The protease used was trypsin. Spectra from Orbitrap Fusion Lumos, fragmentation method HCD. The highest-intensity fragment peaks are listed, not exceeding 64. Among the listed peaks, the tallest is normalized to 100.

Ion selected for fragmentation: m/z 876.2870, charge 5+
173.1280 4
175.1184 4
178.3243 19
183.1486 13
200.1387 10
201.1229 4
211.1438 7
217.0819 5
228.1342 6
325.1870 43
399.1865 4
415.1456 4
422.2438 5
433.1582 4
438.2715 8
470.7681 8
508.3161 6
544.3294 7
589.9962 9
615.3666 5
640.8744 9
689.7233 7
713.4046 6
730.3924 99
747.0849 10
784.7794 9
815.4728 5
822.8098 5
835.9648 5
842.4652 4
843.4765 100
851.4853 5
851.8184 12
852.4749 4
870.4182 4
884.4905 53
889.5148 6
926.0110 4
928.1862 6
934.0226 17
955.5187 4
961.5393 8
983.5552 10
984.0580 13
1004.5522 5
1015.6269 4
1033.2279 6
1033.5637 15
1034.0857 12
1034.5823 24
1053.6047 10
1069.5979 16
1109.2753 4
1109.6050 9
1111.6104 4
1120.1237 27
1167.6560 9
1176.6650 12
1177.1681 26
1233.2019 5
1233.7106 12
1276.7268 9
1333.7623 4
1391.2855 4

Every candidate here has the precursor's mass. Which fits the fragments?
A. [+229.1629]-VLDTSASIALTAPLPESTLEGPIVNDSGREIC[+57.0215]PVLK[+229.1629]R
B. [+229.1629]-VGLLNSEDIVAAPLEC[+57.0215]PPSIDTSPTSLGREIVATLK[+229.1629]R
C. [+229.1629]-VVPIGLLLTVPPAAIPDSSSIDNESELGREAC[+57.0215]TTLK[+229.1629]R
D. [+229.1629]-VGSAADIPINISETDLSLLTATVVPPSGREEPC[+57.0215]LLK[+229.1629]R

D, peptide [+229.1629]-VGSAADIPINISETDLSLLTATVVPPSGREEPC[+57.0215]LLK[+229.1629]R. Matched b and y ion counts: 1 for A, 1 for B, 1 for C and 26 for D.

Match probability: 0.99
Annotated peaks: 175.1184: y1 +R; 1015.6269: y6; 508.3161: y6++; 835.9648: y12++; 884.4905: y13++ +P; 589.9962: y13+++; 934.0226: y14++ +V; 983.5552: y15++ +V; 1034.0857: y16++ +T; 689.7233: y16+++; 1069.5979: y17++ +A; 713.4046: y17+++; 1120.1237: y18++ +T; 747.0849: y18+++; 1176.6650: y19++ +L; 784.7794: y19+++; 1233.2019: y20++ +L; 1276.7268: y21++ +S; 851.4853: y21+++; 1033.2279: y26+++; 544.3294: b4; 615.3666: b5 +A; 730.3924: b6 +D; 843.4765: b7 +I; 1053.6047: b9 +PI; 1167.6560: b10 +N; 1111.6104: y18-NH3++; 173.1280: int(IS-CO); 183.1486: int(IP-CO); 200.1387: int(IN-CO); 201.1229: int(IS); 211.1438: int(IP); 217.0819: int(SE); 228.1342: int(IN); 325.1870: int(PIN); 433.1582: int(SETD); 438.2715: int(IPIN); 851.8184: y21+++ M+1; 984.0580: y15++ M+1; 1033.5637: y26+++ M+1; 1034.5823: y16++ M+1; 1177.1681: y19++ M+1; 1233.7106: y20++ M+1